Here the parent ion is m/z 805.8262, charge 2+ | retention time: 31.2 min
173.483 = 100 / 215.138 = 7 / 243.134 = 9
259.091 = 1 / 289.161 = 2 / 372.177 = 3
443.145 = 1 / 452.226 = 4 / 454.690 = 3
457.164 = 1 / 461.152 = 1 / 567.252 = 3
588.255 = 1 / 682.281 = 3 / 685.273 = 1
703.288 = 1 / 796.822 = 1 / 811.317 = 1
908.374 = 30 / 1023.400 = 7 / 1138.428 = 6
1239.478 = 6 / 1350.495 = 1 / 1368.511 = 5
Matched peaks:
289.161  y3
452.226  y4
567.252  y5
682.281  y6
811.317  y7
908.374  y8
454.690  y8^2+
1023.400  y9
1138.428  y10
1239.478  y11
1368.511  y12
243.134  b2
372.177  b3
588.255  b5
703.288  b6
1350.495  y12-H2O
685.273  b6-H2O
215.138  a2
796.822  prec-H2O^2+
259.091  EE internal
461.152  ETDD internal
Call: LEETDDPEDDYGGR
Assignment confidence: 99%
Also possible: none
Modified residues: none | Calculated monoisotopic mass: 1609.6380 Da | Precursor mass error: -0.1 ppm | Share of listed intensity explained: 49% | Backbone bonds with an ion: 10 of 13 | Order taken from the database: L1-E2, G12-R14

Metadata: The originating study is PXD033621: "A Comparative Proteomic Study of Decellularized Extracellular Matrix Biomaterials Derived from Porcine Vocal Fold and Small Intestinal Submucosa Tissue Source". The sample comes from Sus scrofa. Vocal fold dECM made by NaCl lysis, nuclease and isopropanol washes, then cryomilling. Lysates run as a single stacking gel band, reduced with DTT, alkylated with iodoacetic acid, trypsin digested. Nano-LC C18 3 h gradient, Orbitrap Fusion, HCD top speed. Sample conditions: material: vocal fold; treatment: native (not decellularized). Peptides were generated by digestion with trypsin. Run on Orbitrap Fusion.